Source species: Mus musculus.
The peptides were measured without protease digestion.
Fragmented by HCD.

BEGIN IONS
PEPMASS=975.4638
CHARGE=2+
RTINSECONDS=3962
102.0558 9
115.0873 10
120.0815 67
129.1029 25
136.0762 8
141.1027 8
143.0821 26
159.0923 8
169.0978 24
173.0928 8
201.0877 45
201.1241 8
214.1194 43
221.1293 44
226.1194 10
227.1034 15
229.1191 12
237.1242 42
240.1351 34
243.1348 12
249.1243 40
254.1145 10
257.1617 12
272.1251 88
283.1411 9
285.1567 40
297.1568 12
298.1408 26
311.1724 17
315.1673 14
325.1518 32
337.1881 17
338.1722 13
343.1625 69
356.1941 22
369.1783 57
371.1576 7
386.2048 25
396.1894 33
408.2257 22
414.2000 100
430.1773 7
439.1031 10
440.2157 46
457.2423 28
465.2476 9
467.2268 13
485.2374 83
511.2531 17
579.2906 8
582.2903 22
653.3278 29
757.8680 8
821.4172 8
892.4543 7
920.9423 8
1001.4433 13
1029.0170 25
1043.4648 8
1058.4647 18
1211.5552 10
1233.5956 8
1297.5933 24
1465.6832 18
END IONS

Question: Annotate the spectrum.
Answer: 414.2000 [b5], 272.1251 [b3], 485.2374 [b6], 343.1625 [b4], 120.0815 [F immonium], 201.0877 [b2], 221.1293 [internal FT-CO], 214.1194 [internal AAA], 237.1242 [y2], 249.1243 [internal FT], 285.1567 [internal AAAA], 240.1351 [internal AAP], 396.1894 [b5-H2O], 325.1518 [b4-H2O], 653.3278 [b8], 457.2423 [a6], 143.0821 [internal AA], 386.2048 [a5], 1297.5933 [y13], 169.0978 [internal AP], 582.2903 [b7], 408.2257 [internal PAPAA], 1465.6832 [b17], 1058.4647 [y10], 311.1724 [internal AAAP], 337.1881 [internal APAP], 315.1673 [a4], 1001.4433 [y9], 467.2268 [b6-H2O], 338.1722 [y3], 297.1568 [internal PAAG], 115.0873 [internal AA-CO], 226.1194 [internal AGP], 254.1145 [b3-H2O], 102.0558 [E immonium], 283.1411 [internal PGQ], 465.2476 [internal PAPAAG], 1233.5956 [y13-CH4SO], 173.0928 [a2], 141.1027 [internal AP-CO], 821.4172 [b10], 892.4543 [b11], 430.1773 [internal PGQM(ox)]

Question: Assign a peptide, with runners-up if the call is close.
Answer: AEAAAAPAPAAGPGQM(ox)SFTFA [near certain, 98%]

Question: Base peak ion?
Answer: At m/z 414.2000 the ion is b5, which denotes the first 5 residues (AEAAA), charge 1+.

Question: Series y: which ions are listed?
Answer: y2, y3, y9, y10 and y13.

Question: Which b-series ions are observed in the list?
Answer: b2, b3, b4, b5, b6, b7, b8, b10, b11 and b17.

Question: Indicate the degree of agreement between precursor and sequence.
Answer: The m/z should be 975.4567 in theory, so the error is +7.2 ppm.